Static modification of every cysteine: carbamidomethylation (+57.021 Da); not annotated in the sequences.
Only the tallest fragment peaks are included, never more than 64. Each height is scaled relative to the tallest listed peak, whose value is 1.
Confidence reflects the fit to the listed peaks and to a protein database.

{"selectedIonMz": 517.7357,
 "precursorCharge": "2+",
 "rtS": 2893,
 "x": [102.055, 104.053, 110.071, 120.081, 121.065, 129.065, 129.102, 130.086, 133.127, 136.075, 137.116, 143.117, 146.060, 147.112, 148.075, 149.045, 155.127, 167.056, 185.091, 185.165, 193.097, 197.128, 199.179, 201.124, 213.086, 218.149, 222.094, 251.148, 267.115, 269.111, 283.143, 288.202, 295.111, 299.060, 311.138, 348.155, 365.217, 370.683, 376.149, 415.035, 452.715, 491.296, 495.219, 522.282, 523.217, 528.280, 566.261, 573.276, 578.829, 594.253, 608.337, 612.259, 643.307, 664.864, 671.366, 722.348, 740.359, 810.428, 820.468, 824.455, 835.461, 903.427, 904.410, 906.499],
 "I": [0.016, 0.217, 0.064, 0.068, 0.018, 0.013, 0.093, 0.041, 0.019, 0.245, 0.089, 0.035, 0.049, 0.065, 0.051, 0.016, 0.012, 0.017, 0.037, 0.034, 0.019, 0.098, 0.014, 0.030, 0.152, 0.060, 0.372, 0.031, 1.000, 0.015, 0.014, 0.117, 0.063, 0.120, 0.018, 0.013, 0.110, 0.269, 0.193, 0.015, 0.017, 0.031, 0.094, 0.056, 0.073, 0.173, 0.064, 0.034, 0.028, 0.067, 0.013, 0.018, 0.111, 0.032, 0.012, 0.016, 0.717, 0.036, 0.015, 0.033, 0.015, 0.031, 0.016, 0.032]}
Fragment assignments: y1 +K = 147.112; y2 +A = 218.149; y3 +F = 365.217; y4 +Y = 528.280; y5 +D = 643.307; y6 +P = 740.359; y6^2 = 370.683; y7 +Y = 903.427; b2 +MY = 295.111; y1-H2O = 129.102; y1-NH3 = 130.086; y2-NH3 = 201.124; y6-H2O = 722.348; a2 = 267.115; int. PD-CO = 185.091; int. PD = 213.086; int. YF-CO = 283.143; int. YF = 311.138; int. YPD = 376.149; int. PDYF = 523.217; int. PDYFA = 594.253; imm M = 104.053; imm F = 120.081; imm Y = 136.075
Putative IDs:
* MYPDYFAK, near certain, 99%
PTMs: none
Monoisotopic mass: 1033.4579 Da
Precursor mass error: -1.0 ppm
Explained intensity: 68%
Backbone bonds with an ion: 7 of 7
Protein's organism: Homo sapiens
Measured neutral mass: 1033.457 Da
Residues whose order the peaks leave open: none

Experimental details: Taxon: Homo sapiens. Sample details: extract: whole proteome; method: triplex SILAC (light/medium/heavy), basic reversed-phase fractionation, Q Exactive; silac mix: light lenalidomide 1 uM, medium lenalidomide 10 uM, heavy DMSO; fraction: 06. Fragmentation = HCD.